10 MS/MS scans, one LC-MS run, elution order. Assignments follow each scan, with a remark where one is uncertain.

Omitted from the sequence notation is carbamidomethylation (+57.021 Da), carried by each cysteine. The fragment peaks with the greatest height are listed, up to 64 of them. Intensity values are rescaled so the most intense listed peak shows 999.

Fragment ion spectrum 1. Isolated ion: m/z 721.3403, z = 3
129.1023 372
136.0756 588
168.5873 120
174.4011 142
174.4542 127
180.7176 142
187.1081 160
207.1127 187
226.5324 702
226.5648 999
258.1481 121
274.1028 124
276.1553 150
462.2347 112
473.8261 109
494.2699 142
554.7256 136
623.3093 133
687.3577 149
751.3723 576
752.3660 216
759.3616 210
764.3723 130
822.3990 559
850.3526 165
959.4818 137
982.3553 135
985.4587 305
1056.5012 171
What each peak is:
y2+ +EK: 276.1553
y4+ +FA: 494.2699
y5+ +E: 623.3093
y7+ +GA: 751.3723
y8+ +A: 822.3990
y9+ +Y: 985.4587
y10+ +A: 1056.5012
b9+: 759.3616
b11+ +LS: 959.4818
y1-H2O+: 129.1023
y2-H2O+: 258.1481
Imm-Y: 136.0756
Peptide: AKDGAGSATLSM[Oxidation]AYAGAEFAEK (confidence 90%)
Mods: oxidation on M12
Bond coverage: 9 of 21
From protein: Malate dehydrogenase (FOMPIDRAFT_1024432, S8FKK1)
Location: 215-236

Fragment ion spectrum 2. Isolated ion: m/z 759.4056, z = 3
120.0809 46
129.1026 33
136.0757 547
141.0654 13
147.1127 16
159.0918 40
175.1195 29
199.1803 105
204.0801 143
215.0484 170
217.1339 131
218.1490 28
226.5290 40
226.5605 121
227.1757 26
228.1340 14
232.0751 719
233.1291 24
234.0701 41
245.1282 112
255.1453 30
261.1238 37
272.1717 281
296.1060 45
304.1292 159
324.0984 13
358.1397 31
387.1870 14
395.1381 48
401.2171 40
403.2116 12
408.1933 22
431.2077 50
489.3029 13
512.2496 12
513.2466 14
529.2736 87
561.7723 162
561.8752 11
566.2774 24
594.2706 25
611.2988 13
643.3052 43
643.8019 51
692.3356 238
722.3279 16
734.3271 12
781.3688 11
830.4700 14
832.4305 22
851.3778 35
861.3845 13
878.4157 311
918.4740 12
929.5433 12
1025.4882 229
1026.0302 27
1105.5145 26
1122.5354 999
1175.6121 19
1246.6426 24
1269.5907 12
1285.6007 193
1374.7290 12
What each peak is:
y1+ +K: 147.1127
y2+ +A: 218.1490
y5+ +GTI: 489.3029
y8+ +NNL: 830.4700
y9+ +V: 929.5433
y11+ +DM: 1175.6121
y12+ +A: 1246.6426
y13+ +K: 1374.7290
y16++ +GMT: 832.4305
b2+ +LI: 227.1757
y1-H2O+: 129.1026
a2+: 199.1803
Peptide: LIDTGIGMTKADMVNNLGTIAK (confidence 45%) / IIDTGIGMTKADMVNNLGTIAK (confidence 45%)
These differ only by I and L, which have the same mass.
Probable co-eluting peptide: ACYPFWYQEPR/2 at m/z 758.84, with y1+ 175.1195, b2+ 232.0751, y2+ 272.1717, b3+ 395.1381, y3+ 401.2171, y4+ 529.2736, y5+ 692.3356, y6+ 878.4157, y7+ 1025.4882, y8+ 1122.5354, y9+ 1285.6007

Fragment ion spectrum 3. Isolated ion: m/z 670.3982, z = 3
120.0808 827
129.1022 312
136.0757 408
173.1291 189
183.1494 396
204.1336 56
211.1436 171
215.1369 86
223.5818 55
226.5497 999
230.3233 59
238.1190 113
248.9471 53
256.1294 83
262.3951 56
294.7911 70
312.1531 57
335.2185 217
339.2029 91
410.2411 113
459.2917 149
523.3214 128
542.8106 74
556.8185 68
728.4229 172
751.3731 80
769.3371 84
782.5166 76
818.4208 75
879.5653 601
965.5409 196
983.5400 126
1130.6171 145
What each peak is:
y5+: 459.2917
y7++ +PI: 335.2185
y8+ +I: 782.5166
y9+ +P: 879.5653
b7+: 728.4229
b10+ +PGT: 983.5400
b11+ +F: 1130.6171
y1-H2O+: 129.1022
b2-NH3+: 211.1436
b10-H2O+: 965.5409
int SAP-H2O: 238.1190
int SAP: 256.1294
int PIGA: 339.2029
int PIGAA: 410.2411
int PIGAAL: 523.3214
Imm-F: 120.0808
Peptide: VKIQTSAPGTFPIPIGAALK (confidence 90%)
Mods: none
Bond coverage: 6 of 19
From protein: Mitochondrial carrier protein (FOMPIDRAFT_1023356, S8E8D5)
Location: 148-167

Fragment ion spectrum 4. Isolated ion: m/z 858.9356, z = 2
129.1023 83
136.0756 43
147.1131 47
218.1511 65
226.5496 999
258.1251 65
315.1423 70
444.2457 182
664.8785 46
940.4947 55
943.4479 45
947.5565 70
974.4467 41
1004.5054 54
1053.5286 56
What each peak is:
y1+ +K: 147.1131
y2+ +A: 218.1511
y4+ +PE: 444.2457
y9+: 1004.5054
b2+ +AW: 258.1251
b3+ +G: 315.1423
b9+: 974.4467
y1-H2O+: 129.1023
Peptide: AWGADVINM[Oxidation]SVLPEAK (confidence 90%)
Mods: oxidation on M9
Bond coverage: 7 of 15

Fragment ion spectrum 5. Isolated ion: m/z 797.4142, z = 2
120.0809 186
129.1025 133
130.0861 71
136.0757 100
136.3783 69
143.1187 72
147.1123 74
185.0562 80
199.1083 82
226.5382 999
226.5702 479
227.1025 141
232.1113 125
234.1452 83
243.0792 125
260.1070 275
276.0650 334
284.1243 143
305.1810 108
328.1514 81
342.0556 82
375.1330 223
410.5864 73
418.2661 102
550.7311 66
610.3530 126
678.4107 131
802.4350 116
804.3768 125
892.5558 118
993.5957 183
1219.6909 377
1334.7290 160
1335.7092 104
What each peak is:
y1+ +K: 147.1123
y2+ +S: 234.1452
y3+ +A: 305.1810
y4+ +I: 418.2661
y6+ +FI: 678.4107
y8+ +TL: 892.5558
y9+ +T: 993.5957
y11+ +PE: 1219.6909
y11++: 610.3530
y12+ +D: 1334.7290
b2+ +VC: 260.1070
b3+ +D: 375.1330
y1-H2O+: 129.1025
y1-NH3+: 130.0861
a2+: 232.1113
int PE-CO: 199.1083
int PE: 227.1025
int CD: 276.0650
int PET: 328.1514
Imm-F: 120.0809
Peptide: VCDPETTLFIIASK (confidence 99%)
Mods: only the fixed ones
Bond coverage: 9 of 13
From protein: Glucose-6-phosphate isomerase (FOMPIDRAFT_1033695, S8F3E9)
Location: 200-213

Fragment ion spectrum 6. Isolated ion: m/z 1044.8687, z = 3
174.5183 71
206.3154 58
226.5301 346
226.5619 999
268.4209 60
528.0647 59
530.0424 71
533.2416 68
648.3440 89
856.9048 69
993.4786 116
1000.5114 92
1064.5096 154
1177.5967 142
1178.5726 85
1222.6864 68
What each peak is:
y6+: 648.3440
y9+ +ETD: 993.4786
y10+ +A: 1064.5096
y11+ +L: 1177.5967
y10-CH4SO+: 1000.5114
Peptide: IIVKIENQQGVDNFDEILAETDGVM[Oxidation]VAR (confidence 60%)

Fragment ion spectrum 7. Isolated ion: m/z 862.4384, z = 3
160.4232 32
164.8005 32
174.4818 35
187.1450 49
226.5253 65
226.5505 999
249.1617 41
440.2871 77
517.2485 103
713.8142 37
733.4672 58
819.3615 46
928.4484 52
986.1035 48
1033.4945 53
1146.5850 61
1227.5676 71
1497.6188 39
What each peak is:
y8+: 928.4484
y11+ +NNA: 1227.5676
b9+: 1033.4945
b9++: 517.2485
b10+ +I: 1146.5850
Peptide: IPQDLHDVDILVNNAGFVYGTER (confidence 60%)

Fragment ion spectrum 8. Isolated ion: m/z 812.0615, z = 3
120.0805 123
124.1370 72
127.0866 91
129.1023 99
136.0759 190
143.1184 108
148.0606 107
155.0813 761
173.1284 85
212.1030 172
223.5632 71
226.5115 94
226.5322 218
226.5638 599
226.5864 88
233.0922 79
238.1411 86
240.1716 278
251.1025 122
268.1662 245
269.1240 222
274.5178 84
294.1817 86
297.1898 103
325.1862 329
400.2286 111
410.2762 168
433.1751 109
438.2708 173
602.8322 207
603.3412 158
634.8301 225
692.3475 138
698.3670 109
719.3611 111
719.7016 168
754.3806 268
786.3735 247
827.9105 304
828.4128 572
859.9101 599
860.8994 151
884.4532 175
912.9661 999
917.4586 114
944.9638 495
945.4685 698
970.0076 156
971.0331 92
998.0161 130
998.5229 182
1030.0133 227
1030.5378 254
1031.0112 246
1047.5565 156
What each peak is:
y4+: 400.2286
y11++: 634.8301
y12++ +D: 692.3475
y14++ +GM: 786.3735
y15++ +F: 859.9101
y17++ +GI: 944.9638
y19++ +GI: 1030.0133
y20+++ +P: 719.3611
b4+: 433.1751
y11-CH4SO++: 602.8322
y14-CH4SO++: 754.3806
y15-CH4SO++: 827.9105
y17-CH4SO++: 912.9661
y19-CH4SO++: 998.0161
a2+: 251.1025
int PGI: 268.1662
int PGIG: 325.1862
int PGIGI: 438.2708
Imm-F: 120.0805
Imm-Y: 136.0759
y20+++ isotope: 719.7016
y15-CH4SO++ isotope: 828.4128
y17++ isotope: 945.4685
y19-CH4SO++ isotope: 998.5229
Peptide: YDPGIGIFGMDFYVVM[Oxidation]GRPGAR (confidence 90%)
Mods: oxidation on M16
Bond coverage: 9 of 21

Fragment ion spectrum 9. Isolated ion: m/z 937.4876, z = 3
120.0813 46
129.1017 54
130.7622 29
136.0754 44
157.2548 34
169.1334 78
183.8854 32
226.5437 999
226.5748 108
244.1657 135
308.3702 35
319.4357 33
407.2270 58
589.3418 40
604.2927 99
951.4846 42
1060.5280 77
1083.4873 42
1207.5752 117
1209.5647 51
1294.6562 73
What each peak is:
y2+ +PK: 244.1657
y3+ +Y: 407.2270
y8+: 951.4846
y11+ +IVM: 1294.6562
b6+: 589.3418
b10+: 1060.5280
b11+ +M[Oxidation]: 1207.5752
b11++: 604.2927
y1-H2O+: 129.1017
Imm-Y: 136.0754
Peptide: HGPLALIDENM[Oxidation]PVIIVMTQDSLYPK (confidence 90%)
Mods: oxidation on M11
Bond coverage: 7 of 24

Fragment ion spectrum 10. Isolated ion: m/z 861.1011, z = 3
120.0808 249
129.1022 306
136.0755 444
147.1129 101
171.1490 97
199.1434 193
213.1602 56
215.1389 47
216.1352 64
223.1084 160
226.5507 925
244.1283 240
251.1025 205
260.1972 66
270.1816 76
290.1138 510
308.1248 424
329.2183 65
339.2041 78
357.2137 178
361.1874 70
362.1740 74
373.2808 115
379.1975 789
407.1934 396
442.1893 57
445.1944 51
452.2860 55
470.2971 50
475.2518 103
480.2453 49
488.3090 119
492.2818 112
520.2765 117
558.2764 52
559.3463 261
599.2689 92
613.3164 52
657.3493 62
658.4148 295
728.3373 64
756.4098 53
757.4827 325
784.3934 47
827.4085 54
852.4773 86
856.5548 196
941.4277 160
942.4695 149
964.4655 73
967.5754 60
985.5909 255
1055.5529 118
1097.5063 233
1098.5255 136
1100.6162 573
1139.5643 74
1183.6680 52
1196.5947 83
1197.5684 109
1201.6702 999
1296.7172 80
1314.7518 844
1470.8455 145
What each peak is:
y1+ +K: 147.1129
y5+: 599.2689
y8+ +NLD: 941.4277
y10+ +GV: 1097.5063
y11+ +V: 1196.5947
y18++: 964.4655
b2+ +VV: 199.1434
b5+ +ISA: 470.2971
b12+: 1139.5643
y1-H2O+: 129.1022
y2-H2O+: 216.1352
y15-NH3++: 827.4085
b5-H2O+: 452.2860
a2+: 171.1490
Imm-F: 120.0808
Imm-Y: 136.0755
Peptide: VVISAPSADAPMFVVGVNLDSYDSK (confidence 90%)
Mods: none
Bond coverage: 9 of 24
From protein: Glyceraldehyde-3-phosphate dehydrogenase (FOMPIDRAFT_1024445, S8FB90)
Location: 118-142
Probable co-eluting peptide: YSGILTDEAIVADLLK/2 at m/z 860.97, with b2+ 251.1025, y2+ 260.1972, b3+ 308.1248, y3+ 373.2808, y4+ 488.3090, y5+ 559.3463, y6+ 658.4148, y14+ 1470.8455

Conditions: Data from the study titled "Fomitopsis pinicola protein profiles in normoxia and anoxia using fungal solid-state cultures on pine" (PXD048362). organism=Fomitopsis pinicola. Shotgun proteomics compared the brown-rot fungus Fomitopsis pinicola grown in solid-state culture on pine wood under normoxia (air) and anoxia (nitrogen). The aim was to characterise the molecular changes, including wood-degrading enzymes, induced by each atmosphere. Digest: trypsin. Analysis was carried out on Orbitrap Exploris 480.